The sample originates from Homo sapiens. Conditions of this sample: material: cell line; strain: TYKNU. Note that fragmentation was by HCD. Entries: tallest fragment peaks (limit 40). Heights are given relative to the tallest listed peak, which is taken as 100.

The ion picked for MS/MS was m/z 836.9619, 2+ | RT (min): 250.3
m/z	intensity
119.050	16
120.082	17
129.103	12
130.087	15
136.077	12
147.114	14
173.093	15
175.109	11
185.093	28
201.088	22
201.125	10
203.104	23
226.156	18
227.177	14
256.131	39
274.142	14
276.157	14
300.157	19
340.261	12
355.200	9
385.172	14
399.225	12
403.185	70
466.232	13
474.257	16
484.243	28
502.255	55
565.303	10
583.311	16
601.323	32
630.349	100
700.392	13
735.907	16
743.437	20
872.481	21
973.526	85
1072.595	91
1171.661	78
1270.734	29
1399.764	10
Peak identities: {"147.11": "y1", "276.16": "y2", "630.35": "y5", "743.44": "y6", "872.48": "y7", "973.53": "y8", "1072.60": "y9", "1171.66": "y10", "1270.73": "y11", "735.91": "y13^2+", "203.10": "b2", "274.14": "b3", "403.19": "b4", "502.26": "b5", "601.32": "b6", "700.39": "b7", "129.10": "y1-18", "130.09": "y1-17", "185.09": "b2-18", "256.13": "b3-18", "385.17": "b4-18", "484.24": "b5-18", "583.31": "b6-18", "175.11": "a2", "474.26": "a5", "173.09": "internal-TA", "201.09": "internal-AE", "201.13": "internal-VT", "226.16": "internal-PK", "300.16": "internal-AEV", "355.20": "internal-PKE", "399.23": "internal-AEVV"}
Call: TTAEVVVTEIPKEEK (99%)
Modifications: none; Monoisotopic mass: 1671.8931 Da; Error: +9.7 ppm; Explained intensity: 90%; From protein: 60 kDa heat shock protein, mitochondrial (HSPD1, P10809); Residues: 540-554; Taxon: Homo sapiens; Measured neutral mass: 1671.909 Da; Residues the ladder does not order: P11-E13